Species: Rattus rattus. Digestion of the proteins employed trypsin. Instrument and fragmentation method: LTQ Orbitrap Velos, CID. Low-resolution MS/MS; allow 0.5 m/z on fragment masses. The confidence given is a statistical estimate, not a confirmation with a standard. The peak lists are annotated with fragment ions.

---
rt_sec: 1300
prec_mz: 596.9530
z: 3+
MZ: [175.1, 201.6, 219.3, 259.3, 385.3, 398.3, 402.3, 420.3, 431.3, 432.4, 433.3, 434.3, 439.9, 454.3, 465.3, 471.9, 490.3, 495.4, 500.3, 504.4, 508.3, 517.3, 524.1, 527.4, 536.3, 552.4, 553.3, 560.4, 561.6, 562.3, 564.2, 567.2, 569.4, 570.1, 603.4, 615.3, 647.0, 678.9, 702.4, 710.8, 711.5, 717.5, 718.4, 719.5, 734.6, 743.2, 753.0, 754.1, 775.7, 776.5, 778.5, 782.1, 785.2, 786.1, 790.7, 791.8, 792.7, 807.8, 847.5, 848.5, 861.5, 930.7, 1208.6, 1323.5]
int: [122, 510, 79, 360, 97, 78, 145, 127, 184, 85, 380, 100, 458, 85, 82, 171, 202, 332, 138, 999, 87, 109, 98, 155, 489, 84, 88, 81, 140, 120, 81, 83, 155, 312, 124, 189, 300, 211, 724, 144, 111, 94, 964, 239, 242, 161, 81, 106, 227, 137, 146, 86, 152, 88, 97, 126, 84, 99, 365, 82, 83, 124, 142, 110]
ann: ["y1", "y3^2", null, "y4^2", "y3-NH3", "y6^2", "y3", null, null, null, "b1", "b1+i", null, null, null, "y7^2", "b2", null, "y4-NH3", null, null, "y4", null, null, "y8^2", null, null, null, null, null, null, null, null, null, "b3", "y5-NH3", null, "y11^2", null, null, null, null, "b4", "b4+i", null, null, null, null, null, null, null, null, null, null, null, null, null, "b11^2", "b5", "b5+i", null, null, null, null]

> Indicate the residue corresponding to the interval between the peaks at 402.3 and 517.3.
The interval measures 115.0 and matches aspartate (D), residue mass 115.0.

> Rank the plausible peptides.
(itraq8)-QGLDEM(ox)YDDARR - confident

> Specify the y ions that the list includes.
y1, y3, y4, y6, y7, y8 and y11.